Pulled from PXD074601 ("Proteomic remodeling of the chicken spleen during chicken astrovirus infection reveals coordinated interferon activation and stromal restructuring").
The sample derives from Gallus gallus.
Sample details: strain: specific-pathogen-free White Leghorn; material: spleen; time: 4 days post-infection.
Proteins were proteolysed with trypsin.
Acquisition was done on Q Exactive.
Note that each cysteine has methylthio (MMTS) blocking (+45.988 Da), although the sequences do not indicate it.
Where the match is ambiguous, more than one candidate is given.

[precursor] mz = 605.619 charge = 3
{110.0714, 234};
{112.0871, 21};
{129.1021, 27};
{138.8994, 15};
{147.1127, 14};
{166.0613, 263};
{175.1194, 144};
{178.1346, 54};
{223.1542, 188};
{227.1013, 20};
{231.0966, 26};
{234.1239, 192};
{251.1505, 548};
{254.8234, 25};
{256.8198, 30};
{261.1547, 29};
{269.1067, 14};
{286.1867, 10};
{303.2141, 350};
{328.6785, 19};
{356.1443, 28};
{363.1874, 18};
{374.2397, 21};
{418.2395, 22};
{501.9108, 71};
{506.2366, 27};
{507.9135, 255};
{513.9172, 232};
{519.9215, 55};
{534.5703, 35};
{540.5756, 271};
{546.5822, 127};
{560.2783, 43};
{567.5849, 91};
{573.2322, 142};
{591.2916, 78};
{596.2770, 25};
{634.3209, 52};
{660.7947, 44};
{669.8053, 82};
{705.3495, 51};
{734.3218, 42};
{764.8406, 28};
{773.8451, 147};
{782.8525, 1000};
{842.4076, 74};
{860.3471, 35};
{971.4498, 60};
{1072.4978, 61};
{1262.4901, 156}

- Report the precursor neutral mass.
  1813.835 Da. Working: subtract the proton mass 1.00728 from the m/z, then multiply by 3.

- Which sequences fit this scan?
  LHPEEHTEHASEDKR (0.99)

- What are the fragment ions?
  175.1194 (y1) | 303.2141 (y2) | 418.2395 (y3) | 634.3209 (y5) | 705.3495 (y6) | 842.4076 (y7) | 971.4498 (y8) | 1072.4978 (y9) | 669.8053 (y11++) | 734.3218 (y12++) | 782.8525 (y13++) | 251.1505 (b2) | 286.1867 (y2-NH3) | 596.2770 (y10-H2O++) | 660.7947 (y11-H2O++) | 773.8451 (y13-H2O++) | 223.1542 (a2) | 227.1013 (internal PE) | 231.0966 (internal TE) | 356.1443 (internal PEE) | 110.0714 (Imm-H) | 112.0871 (Imm-R-NH3)

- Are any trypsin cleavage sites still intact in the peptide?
  1, on the C-terminal side of K14.